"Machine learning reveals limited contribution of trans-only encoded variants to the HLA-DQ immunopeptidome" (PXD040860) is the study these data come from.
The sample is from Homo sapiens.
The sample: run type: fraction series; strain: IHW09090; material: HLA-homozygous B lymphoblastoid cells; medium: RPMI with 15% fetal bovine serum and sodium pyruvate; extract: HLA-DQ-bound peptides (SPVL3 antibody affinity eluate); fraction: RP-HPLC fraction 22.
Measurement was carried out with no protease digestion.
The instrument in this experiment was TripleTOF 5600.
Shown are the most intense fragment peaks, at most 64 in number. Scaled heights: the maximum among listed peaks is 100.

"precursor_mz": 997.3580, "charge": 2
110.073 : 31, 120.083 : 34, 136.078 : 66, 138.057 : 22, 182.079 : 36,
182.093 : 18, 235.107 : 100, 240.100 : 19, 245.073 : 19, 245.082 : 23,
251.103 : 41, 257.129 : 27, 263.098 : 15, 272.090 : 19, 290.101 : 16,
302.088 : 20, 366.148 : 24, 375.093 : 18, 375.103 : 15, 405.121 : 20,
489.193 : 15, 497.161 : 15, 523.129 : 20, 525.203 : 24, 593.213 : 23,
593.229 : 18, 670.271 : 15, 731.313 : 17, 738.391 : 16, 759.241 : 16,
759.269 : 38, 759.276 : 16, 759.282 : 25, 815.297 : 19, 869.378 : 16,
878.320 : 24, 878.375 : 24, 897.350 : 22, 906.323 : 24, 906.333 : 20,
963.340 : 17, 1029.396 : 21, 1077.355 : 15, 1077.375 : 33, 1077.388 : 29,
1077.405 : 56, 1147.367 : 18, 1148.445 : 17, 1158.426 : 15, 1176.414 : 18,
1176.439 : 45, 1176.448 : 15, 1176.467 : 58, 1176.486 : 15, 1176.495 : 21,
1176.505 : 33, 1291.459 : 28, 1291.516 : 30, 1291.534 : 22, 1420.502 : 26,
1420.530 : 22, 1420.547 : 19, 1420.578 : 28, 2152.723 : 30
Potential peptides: {"DFEDDHFGNVDECSSDY": "99%"}
PTMs: none | Formula: C83H108N20O36S | Theoretical neutral mass: 1992.6956 Da | Precursor mass error: +2.9 ppm | Source protein: Lysosome-associated membrane glycoprotein 3 (LAMP3, Q9UQV4)
What each peak is: 110.07 imm. H, 120.08 imm. F, 136.08 imm. Y, 182.08 y1, 235.11 a2, 263.10 b2, 497.16 internal EDDH, 759.27 b6, 906.32 b7, 963.34 b8, 1077.39 b9, 1158.43 b10-H2O, 1176.47 b10, 1420.53 b12